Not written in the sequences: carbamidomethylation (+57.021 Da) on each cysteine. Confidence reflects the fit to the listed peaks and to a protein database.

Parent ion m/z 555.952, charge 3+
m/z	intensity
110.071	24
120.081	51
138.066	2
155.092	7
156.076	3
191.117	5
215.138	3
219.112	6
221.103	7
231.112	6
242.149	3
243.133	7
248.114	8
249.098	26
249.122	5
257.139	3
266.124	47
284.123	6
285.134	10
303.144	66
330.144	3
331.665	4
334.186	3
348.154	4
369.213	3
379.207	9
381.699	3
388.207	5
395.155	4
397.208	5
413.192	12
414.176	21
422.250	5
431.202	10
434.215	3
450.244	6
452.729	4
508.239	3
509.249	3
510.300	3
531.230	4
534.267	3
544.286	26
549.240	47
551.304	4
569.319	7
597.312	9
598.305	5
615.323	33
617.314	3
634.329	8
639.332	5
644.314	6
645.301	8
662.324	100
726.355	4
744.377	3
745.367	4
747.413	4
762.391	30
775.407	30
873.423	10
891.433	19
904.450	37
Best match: HQPADLLEFALQHF
Conf.: secure, 99%
Runners-up: none found
PTMs: none | Matched intensity: 88% | Bond coverage: 10 of 13 | Protein: cAMP-dependent protein kinase type II-beta regulatory subunit (PRKAR2B, P31323) | Residues whose order the peaks leave open: H1-Q2, P3-A4, H13-F14
Peak assignments:
b6: 662.324
y2: 303.144
immonium F: 120.081
b2: 266.124
b5: 549.240
b8: 904.450
y5: 615.323
y6: 762.391
b7: 775.407
y4: 544.286
b2-NH3: 249.098
immonium H: 110.071
y3-NH3: 414.176
y7: 891.433
y3-H2O: 413.192
y7-H2O: 873.423
y3: 431.202
y2-H2O: 285.134
internal-LQH: 379.207
b2-H2O: 248.114
b6-NH3: 645.301
a6: 634.329
internal-LE: 243.133
internal-FA: 219.112
b6-H2O: 644.314
internal-ALQH: 450.244
internal-PAD: 284.123
internal-PADL: 397.208
internal-PADLLE: 639.332
b7++: 388.207
internal-FA-CO: 191.117
b6++: 331.665
internal-EFA: 348.154
b5-H2O: 531.230
b8++: 452.729
y6-NH3: 745.367
a7: 747.413
b4: 434.215
internal-LE-CO: 215.138
internal-LQ: 242.149
internal-EFA-H2O: 330.144
y6++: 381.699

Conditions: Source species: Homo sapiens. Fragmentation method: HCD.